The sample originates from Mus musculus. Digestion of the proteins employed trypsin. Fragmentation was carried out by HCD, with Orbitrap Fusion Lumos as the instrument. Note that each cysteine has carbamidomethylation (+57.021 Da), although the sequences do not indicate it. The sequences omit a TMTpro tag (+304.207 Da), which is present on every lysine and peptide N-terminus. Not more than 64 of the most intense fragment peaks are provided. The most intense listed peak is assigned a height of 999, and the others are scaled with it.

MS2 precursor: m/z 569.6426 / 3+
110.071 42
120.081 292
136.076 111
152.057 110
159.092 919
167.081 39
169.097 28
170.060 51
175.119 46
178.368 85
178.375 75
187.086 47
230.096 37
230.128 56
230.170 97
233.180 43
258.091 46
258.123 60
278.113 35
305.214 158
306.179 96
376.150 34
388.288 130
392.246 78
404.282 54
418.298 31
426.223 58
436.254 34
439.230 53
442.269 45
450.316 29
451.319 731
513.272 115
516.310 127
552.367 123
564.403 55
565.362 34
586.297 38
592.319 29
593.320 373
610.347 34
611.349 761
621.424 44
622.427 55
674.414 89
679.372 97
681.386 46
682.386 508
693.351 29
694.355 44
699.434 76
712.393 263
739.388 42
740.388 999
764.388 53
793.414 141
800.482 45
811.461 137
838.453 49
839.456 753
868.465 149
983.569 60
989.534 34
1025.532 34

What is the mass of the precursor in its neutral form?
Applying (m/z − 1.00728) × 3 yields 1705.906 Da.

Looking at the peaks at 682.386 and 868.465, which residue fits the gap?
Difference 186.079, in line with tryptophan (W) (residue mass 186.079).

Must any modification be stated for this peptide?
No modification to report.

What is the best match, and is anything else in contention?
SSGGFVWACK
Match probability: 99%
Not ruled out: n/a

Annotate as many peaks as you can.
740.388 b5
159.092 immonium W
611.349 y2
839.456 b6
451.319 y1
682.386 y3
593.320 b4
120.081 immonium F
712.393 a5
305.214 whole tag
868.465 y4
811.461 a6
306.179 y2 2+
392.246 b1
258.123 internal WA
426.223 y4-NH3 2+
230.128 internal WA-CO
439.230 y9 3+
1025.532 b7